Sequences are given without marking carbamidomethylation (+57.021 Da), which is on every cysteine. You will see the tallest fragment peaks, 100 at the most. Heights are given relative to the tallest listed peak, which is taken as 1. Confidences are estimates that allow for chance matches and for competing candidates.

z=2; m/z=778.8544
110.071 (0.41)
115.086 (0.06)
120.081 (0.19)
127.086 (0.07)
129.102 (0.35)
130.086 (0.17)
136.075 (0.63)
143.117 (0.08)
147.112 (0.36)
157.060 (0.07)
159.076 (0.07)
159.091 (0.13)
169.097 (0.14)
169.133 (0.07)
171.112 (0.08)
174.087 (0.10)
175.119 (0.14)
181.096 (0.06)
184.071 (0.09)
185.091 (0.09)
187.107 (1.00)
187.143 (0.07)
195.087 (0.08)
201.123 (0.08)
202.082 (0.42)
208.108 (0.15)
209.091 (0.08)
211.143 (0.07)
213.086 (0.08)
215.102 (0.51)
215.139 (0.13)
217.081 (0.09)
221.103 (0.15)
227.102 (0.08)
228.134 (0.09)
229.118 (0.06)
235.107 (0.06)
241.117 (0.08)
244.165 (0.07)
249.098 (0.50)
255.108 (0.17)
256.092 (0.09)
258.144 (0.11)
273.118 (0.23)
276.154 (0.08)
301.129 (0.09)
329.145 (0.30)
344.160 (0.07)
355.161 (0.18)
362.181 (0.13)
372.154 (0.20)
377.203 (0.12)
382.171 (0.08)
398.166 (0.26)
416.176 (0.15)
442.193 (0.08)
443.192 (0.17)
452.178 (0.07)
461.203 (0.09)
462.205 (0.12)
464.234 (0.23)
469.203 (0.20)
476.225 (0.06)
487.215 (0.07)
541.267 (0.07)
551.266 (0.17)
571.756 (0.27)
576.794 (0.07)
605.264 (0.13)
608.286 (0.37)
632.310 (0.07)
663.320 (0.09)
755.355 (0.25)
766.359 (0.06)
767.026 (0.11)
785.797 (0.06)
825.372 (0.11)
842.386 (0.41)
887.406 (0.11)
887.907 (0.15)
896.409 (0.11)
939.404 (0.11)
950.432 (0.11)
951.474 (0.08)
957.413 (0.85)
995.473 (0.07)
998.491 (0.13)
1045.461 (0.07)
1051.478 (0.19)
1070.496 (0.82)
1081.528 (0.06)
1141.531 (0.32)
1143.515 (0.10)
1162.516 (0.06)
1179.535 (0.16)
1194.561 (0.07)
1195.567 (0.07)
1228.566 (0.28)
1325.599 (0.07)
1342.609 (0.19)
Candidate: DVNSALDSFGSSTEK
Confidence: 0.99
PTMs: none | Formula: C64H101N17O28 | Theoretical neutral mass: 1555.7002 Da | Explained intensity: 54% | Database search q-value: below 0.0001 | Organism: Sparus aurata | Precursor neutral mass: 1555.694 Da
Labelled peaks: {"y1": 147.112, "y2": 276.154, "y3": 377.203, "y4": 464.234, "y5": 551.266, "y6": 608.286, "y7": 755.355, "y8": 842.386, "y9": 957.413, "y10": 1070.496, "y11": 1141.531, "y12": 1228.566, "y13": 1342.609, "b2": 215.102, "b3": 329.145, "b4": 416.176, "b5": 487.215, "y1-H2O": 129.102, "y1-NH3": 130.086, "y2-H2O": 258.144, "y9-H2O": 939.404, "b4-H2O": 398.166, "b5-H2O": 469.203, "a2": 187.107, "internal-SA": 159.076, "internal-NS-CO": 174.087, "internal-NS-H2O": 184.071, "internal-LD-CO": 201.123, "internal-NS": 202.082, "internal-LD": 229.118, "internal-SF": 235.107, "internal-NSA-H2O": 255.108, "internal-NSA": 273.118, "immonium F": 120.081}

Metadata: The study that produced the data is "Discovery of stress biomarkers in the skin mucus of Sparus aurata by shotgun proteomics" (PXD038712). Species: Sparus aurata. Sample details: material: skin mucus; treatment: hypoxia. Proteolysis: trypsin. Spectra were acquired on Q Exactive.